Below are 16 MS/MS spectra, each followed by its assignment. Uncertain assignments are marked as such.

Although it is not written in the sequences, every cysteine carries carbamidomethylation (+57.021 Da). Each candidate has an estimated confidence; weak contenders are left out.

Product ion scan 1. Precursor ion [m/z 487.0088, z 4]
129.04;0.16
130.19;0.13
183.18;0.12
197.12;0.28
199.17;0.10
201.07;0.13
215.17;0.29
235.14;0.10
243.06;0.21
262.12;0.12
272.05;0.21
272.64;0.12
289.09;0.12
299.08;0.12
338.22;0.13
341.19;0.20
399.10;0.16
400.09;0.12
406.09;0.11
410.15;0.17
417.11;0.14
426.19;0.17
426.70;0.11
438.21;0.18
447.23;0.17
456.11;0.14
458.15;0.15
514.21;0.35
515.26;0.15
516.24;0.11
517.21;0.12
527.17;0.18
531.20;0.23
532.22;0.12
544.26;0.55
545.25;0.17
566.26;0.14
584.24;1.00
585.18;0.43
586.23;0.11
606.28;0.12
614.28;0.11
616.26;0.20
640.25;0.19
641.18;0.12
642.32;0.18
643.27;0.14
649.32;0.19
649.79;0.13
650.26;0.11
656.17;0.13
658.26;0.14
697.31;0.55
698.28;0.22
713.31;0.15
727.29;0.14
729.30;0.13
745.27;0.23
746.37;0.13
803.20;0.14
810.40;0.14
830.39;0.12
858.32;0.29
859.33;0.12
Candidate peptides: none found

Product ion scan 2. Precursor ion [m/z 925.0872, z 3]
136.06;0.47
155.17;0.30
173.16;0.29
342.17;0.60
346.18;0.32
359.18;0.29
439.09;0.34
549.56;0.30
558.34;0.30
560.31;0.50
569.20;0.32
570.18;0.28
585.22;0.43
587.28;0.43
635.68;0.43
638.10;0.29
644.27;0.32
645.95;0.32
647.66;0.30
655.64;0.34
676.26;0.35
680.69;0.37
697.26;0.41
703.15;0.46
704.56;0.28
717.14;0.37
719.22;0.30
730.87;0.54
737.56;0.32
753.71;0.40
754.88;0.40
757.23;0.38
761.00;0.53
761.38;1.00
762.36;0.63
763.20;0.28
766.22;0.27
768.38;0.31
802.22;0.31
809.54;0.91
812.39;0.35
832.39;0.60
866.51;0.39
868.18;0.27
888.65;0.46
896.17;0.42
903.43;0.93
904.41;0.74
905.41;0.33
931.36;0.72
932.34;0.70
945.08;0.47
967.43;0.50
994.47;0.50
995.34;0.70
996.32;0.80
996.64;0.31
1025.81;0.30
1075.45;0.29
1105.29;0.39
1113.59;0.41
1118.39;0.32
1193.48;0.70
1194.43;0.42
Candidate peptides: no reliable match

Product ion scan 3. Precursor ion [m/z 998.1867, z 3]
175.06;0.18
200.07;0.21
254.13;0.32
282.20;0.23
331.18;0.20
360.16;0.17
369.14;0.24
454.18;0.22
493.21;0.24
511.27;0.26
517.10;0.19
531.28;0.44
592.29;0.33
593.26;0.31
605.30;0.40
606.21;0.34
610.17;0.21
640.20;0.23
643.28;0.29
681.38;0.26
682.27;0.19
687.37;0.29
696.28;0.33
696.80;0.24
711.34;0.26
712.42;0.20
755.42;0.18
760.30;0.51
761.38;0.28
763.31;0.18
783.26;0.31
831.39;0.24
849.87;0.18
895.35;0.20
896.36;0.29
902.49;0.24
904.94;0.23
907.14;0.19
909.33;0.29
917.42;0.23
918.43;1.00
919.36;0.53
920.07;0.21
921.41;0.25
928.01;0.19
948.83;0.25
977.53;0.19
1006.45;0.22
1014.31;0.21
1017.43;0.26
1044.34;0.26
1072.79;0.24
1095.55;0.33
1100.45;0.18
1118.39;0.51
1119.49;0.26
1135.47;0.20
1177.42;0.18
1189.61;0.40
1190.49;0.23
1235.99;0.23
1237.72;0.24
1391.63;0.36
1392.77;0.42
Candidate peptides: no reliable match

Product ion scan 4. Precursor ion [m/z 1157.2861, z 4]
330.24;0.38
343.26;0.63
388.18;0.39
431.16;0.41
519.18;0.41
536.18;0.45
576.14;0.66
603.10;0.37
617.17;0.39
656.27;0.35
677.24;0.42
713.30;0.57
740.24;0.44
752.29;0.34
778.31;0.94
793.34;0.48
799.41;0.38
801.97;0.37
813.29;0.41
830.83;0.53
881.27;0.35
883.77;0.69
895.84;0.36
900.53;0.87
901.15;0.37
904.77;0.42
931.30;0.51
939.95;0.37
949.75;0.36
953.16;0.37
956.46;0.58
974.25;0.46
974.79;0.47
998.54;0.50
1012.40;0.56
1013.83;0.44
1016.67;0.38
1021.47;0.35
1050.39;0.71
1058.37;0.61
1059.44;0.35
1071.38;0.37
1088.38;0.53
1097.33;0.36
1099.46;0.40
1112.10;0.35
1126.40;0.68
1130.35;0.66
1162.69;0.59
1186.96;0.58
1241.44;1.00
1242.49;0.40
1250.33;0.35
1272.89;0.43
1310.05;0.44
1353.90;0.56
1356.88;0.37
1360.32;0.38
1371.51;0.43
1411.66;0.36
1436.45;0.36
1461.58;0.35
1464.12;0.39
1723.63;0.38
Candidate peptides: no confident match

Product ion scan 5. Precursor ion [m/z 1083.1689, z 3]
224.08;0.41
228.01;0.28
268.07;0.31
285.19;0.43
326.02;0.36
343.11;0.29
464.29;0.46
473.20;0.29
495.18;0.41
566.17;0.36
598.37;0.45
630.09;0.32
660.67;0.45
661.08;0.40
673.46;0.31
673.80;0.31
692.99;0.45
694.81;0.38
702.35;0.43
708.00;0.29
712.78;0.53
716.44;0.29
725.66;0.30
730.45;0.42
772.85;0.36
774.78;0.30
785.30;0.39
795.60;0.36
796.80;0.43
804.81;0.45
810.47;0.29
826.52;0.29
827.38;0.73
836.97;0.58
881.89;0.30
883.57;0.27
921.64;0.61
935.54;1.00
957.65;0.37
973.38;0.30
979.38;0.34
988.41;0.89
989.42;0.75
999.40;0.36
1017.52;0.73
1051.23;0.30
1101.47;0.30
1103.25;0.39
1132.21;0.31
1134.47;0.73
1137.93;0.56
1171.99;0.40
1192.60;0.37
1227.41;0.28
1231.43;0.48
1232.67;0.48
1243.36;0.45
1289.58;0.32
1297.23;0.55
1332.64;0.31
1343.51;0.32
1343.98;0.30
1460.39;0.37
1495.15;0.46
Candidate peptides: no reliable match

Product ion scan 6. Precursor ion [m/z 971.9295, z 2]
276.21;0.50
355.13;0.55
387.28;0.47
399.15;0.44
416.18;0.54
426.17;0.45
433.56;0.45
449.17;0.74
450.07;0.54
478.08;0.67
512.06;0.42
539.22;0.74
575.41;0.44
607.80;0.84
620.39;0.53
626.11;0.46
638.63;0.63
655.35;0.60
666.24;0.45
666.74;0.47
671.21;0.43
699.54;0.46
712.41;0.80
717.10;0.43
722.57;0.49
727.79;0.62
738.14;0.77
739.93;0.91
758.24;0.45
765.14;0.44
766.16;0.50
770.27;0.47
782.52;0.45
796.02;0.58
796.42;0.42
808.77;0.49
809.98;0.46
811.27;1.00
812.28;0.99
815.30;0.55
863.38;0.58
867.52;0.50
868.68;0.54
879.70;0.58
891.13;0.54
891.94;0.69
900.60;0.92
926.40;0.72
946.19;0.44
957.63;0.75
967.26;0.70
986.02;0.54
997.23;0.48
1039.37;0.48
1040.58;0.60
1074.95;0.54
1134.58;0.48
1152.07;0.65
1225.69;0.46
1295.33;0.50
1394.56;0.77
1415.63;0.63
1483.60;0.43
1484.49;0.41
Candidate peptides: no confident match

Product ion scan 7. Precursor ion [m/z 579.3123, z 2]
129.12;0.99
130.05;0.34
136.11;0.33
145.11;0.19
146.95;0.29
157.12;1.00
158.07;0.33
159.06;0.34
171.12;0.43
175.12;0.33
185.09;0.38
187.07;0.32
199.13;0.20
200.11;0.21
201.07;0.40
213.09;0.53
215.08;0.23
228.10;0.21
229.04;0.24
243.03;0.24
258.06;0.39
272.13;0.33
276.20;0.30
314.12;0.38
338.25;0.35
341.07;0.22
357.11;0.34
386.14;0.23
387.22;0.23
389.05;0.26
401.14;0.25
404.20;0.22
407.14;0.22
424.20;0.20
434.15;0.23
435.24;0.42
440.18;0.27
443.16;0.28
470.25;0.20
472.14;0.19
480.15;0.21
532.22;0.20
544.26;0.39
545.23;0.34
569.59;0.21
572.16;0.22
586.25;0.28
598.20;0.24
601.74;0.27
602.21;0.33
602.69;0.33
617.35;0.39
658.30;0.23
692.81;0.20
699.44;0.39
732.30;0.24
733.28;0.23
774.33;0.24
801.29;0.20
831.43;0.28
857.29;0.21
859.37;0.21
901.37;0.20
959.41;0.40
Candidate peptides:
* EAIRHFQTR - 0.75
Peaks accounted for: {"175.12": "y1", "276.20": "y2", "404.20": "y3", "201.07": "b2", "314.12": "b3", "470.25": "b4", "157.12": "y1-H2O", "386.14": "y3-H2O", "387.22": "y3-NH3"}

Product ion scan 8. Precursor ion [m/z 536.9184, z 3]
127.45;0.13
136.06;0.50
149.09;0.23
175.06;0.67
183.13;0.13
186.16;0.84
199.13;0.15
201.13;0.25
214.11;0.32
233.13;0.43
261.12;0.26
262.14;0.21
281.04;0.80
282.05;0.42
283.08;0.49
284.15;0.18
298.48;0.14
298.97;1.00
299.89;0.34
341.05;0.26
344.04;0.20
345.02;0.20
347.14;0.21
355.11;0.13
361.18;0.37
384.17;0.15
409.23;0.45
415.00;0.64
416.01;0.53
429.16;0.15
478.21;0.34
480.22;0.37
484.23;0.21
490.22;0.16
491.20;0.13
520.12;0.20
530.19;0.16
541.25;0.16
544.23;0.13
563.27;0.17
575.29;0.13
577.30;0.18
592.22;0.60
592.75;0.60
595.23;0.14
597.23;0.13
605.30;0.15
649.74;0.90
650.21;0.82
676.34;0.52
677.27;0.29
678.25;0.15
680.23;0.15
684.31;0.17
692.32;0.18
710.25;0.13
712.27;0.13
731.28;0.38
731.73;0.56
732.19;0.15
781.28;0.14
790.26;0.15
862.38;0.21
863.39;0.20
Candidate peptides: unidentified

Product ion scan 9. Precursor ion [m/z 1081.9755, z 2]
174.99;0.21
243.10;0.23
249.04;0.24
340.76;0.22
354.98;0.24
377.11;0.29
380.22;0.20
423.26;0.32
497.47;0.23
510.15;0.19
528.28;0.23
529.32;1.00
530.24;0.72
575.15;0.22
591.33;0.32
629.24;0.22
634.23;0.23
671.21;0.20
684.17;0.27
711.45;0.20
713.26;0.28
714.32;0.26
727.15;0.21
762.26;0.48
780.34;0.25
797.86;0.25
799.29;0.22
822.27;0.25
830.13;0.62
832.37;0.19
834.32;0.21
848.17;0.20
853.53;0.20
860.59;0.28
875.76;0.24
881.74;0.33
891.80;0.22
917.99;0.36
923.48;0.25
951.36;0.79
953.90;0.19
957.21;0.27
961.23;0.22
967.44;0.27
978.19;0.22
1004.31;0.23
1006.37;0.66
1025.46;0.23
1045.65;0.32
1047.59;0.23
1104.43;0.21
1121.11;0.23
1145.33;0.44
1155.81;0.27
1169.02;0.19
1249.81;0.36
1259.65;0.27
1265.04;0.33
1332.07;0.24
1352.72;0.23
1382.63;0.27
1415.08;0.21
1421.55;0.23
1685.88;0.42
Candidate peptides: no reliable match

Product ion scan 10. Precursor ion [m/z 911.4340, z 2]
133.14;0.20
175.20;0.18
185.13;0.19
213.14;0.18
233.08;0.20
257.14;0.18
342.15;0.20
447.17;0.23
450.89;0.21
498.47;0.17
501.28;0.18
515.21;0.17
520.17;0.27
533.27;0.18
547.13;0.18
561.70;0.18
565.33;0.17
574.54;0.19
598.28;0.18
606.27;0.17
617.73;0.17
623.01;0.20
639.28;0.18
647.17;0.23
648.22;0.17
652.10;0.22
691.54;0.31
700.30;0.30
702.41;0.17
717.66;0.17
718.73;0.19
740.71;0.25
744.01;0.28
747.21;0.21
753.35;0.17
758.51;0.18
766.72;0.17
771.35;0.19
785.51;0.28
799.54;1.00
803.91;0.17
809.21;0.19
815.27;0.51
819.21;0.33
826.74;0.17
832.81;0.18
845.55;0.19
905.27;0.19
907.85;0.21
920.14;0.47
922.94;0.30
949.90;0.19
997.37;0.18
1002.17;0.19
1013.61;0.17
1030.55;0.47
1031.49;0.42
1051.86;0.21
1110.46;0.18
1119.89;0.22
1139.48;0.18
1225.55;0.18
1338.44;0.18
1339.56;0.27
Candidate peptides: none found

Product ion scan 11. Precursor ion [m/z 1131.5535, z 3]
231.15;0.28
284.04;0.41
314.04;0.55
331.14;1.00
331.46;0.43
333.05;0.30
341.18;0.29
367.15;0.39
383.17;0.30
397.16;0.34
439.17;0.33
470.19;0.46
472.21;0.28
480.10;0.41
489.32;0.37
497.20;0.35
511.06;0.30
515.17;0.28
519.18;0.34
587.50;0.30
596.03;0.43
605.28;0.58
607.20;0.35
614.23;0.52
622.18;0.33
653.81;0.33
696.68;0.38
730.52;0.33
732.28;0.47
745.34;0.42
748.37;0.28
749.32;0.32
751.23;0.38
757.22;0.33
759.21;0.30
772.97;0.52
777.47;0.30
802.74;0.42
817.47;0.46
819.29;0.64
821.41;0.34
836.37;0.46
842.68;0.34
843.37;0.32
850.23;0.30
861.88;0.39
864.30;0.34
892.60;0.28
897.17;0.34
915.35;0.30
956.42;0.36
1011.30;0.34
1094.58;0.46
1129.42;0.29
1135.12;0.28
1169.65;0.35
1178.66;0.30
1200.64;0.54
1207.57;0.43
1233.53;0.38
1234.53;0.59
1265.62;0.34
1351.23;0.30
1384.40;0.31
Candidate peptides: unidentified

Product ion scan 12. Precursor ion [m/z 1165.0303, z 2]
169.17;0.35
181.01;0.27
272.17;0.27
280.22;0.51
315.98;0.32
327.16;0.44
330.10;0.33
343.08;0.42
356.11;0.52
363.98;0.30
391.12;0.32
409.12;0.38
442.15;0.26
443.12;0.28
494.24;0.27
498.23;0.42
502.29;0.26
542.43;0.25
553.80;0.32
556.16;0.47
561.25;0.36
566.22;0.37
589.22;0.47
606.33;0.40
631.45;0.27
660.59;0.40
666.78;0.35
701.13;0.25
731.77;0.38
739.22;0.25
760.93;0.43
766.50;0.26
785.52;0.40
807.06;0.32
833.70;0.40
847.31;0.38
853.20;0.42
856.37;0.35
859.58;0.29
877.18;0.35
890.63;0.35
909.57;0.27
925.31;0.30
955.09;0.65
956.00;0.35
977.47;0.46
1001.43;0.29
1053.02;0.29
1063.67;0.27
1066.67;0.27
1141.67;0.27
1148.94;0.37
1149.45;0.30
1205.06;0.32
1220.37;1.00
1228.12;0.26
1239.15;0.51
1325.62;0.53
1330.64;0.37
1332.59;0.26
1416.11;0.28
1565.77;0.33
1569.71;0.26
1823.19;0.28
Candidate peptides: unidentified

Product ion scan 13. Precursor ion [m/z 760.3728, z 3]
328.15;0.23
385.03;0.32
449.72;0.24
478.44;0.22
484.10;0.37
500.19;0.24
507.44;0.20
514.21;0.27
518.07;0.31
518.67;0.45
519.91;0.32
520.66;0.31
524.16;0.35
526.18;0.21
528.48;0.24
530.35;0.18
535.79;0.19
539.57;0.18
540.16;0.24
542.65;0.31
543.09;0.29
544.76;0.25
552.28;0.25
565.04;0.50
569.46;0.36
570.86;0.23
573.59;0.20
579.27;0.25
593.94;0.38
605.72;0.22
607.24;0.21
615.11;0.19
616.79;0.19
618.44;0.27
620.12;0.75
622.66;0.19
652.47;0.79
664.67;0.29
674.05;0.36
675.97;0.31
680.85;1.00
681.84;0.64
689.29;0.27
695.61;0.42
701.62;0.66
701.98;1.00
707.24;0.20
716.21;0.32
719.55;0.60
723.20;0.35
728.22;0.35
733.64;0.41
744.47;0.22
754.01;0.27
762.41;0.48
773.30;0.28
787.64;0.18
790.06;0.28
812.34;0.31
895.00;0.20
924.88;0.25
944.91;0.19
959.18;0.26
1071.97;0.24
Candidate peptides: none found

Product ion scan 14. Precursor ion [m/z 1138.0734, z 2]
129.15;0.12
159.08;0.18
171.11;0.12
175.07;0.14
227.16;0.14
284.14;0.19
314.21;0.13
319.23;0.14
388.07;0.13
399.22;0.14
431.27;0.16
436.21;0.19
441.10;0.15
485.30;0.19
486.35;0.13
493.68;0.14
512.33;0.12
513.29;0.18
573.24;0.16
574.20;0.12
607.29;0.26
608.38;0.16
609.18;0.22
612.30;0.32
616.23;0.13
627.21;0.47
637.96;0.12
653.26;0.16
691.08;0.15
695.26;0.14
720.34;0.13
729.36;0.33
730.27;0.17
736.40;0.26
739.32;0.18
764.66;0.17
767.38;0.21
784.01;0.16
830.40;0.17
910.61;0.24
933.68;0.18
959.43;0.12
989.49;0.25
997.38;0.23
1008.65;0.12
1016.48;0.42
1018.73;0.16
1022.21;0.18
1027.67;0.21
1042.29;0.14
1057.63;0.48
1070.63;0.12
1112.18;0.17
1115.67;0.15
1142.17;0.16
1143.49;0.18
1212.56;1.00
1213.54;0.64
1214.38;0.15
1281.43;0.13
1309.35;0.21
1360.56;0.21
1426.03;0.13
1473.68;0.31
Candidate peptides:
* GDGSFGPAINFPVGETPTSVVAR - 0.90
Modified residues: none; Chemical formula: C101H155N27O33; Precursor error: +1.8 ppm; Cleavages seen: 8 of 22; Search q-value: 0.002; Taxon: Trichodesmium erythraeum
Peaks accounted for: {"175.07": "y1", "729.36": "y7", "830.40": "y8", "959.43": "y9", "1016.48": "y10", "1115.67": "y11", "1212.56": "y12", "1473.68": "y14", "513.29": "y5-H2O", "1143.49": "b12-NH3", "436.21": "a5", "730.27": "y7 isotope", "1213.54": "y12 isotope"}

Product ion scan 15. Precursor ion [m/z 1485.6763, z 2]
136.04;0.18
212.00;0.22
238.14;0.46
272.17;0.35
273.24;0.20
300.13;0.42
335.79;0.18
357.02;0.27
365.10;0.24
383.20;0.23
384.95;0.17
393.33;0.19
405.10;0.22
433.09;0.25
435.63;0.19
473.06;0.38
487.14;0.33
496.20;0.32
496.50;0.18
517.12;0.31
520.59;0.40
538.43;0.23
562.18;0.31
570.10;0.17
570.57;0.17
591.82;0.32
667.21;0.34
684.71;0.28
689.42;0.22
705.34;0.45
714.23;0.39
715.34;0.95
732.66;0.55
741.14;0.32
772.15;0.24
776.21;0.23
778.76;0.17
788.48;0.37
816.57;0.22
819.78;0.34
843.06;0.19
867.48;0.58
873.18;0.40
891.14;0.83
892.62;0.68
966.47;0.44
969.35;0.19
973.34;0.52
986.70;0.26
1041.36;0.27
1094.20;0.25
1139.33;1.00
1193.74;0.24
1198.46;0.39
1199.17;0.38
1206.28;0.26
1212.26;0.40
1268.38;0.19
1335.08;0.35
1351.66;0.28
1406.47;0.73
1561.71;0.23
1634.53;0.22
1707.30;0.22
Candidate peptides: no peptide assigned

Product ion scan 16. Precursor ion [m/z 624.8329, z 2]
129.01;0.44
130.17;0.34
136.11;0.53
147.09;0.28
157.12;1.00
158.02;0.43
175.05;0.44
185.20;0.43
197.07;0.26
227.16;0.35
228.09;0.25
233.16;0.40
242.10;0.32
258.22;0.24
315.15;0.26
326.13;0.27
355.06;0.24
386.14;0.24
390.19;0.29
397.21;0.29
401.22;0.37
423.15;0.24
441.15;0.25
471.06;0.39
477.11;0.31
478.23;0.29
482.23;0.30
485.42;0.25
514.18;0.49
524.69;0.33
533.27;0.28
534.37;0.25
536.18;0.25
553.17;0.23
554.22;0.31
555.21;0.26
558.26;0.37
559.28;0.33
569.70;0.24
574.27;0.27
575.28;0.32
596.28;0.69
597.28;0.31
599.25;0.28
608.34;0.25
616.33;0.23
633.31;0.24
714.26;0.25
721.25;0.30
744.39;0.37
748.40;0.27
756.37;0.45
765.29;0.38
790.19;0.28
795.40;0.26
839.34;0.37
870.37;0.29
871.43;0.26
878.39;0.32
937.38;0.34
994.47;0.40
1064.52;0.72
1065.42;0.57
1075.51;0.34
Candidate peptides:
* LSGGSRRICSR - 0.65
Peaks accounted for: {"175.05": "y1", "524.69": "y9++", "258.22": "b3", "315.15": "b4", "558.26": "b6", "714.26": "b7", "157.12": "y1-H2O"}

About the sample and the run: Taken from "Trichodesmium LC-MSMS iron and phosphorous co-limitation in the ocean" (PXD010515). Source organism: Trichodesmium erythraeum IMS101. The sample: strain: IMS101. Digestion of the proteins employed trypsin. Instrument | Orbitrap Fusion. Low-resolution MS/MS; allow 0.5 m/z on fragment masses.